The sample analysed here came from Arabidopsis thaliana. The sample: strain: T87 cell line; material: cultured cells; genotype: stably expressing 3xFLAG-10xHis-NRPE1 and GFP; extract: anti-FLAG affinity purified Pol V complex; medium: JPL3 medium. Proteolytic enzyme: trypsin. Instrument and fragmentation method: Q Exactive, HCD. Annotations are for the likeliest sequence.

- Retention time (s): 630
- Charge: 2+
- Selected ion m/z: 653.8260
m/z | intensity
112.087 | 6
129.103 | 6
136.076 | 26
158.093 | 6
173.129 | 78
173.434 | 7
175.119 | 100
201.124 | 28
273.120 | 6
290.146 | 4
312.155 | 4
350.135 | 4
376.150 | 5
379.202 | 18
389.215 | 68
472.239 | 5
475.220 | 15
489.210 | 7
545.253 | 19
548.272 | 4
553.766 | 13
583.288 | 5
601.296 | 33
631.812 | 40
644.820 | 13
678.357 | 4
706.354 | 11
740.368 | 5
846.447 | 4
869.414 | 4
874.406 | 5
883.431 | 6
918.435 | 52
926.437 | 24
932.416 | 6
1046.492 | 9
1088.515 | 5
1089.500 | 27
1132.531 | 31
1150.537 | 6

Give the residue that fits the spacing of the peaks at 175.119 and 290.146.
The peaks are 115.027 apart, matching aspartate (D) with residue mass 115.027.

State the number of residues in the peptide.
Peptide length = 11 residues.

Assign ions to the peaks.
175.119 = y1, 290.146 = y2, 389.215 = y3, 601.296 = y5, 379.202 = y6^2+, 472.239 = y8^2+, 553.766 = y9^2+, 201.124 = b2, 706.354 = b6, 918.435 = b8, 1132.531 = b10, 158.093 = y1-NH3, 273.120 = y2-NH3, 583.288 = y5-H2O, 740.368 = y6-NH3, 869.414 = y7-NH3, 926.437 = y8-NH3, 1088.515 = y9-H2O, 1089.500 = y9-NH3, 545.253 = y9-NH3^2+, 173.129 = a2, 678.357 = a6, 644.820 = precursor-H2O^2+, 312.155 = int(PDV), 350.135 = int(YGE), 112.087 = imm(R-NH3), 136.076 = imm(Y)

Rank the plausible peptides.
#1 TVYGERPDVDR [0.99]

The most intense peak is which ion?
The ion y1 gives the peak at m/z 175.119; it corresponds to the last residue (R), charge 1+.

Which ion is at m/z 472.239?
m/z 472.239 corresponds to y8^2+, i.e. the last 8 residues (GERPDVDR), charge 2+.